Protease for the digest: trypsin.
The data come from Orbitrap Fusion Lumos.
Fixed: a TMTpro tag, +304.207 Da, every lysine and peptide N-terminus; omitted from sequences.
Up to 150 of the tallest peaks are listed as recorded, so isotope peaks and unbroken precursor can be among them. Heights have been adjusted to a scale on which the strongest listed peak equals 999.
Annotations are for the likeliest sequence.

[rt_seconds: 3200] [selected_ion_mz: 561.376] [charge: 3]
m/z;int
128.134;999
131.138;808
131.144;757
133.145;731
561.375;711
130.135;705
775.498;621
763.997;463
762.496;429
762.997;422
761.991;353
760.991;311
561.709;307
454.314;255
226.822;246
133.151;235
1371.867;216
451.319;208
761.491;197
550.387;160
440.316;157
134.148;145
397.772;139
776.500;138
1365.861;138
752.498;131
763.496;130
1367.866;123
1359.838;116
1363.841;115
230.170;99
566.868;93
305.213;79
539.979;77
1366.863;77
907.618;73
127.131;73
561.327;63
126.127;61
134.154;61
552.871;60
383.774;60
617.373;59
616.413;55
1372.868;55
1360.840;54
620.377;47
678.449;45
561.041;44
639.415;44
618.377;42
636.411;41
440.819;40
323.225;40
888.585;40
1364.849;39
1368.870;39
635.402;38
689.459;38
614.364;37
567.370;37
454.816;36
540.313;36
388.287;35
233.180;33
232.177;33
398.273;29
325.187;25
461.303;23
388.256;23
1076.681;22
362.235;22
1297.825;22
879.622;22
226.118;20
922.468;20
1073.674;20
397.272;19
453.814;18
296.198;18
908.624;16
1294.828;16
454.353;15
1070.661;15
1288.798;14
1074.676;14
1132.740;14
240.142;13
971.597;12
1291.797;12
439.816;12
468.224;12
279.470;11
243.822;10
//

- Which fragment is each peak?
  y1 at 451.319, y2 at 550.387, y3 at 678.449, y4 at 775.498, y4(2+) at 388.256, y5 at 888.585, b1 at 362.235, b2(2+) at 397.772, b3 at 907.618, b3(2+) at 454.314, b5 at 1132.740, b5(2+) at 566.868, a3 at 879.622, p(3+) at 561.375, int. PQV at 325.187, tag ion at 305.213, tag reporter at 126.127, tag reporter at 127.131, tag reporter at 128.134, tag reporter at 130.135, tag reporter at 131.138, tag reporter at 131.144, tag reporter at 133.145, tag reporter at 133.151, tag reporter at 134.148, tag reporter at 134.154, b2(2+) 13C at 398.273, b3(2+) 13C at 454.816, p(3+) 13C at 561.709, b5(2+) 13C at 567.370, y4 13C at 776.500, b3 13C at 908.624

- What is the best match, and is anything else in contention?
  GKIPQVK
Estimated confidence: confident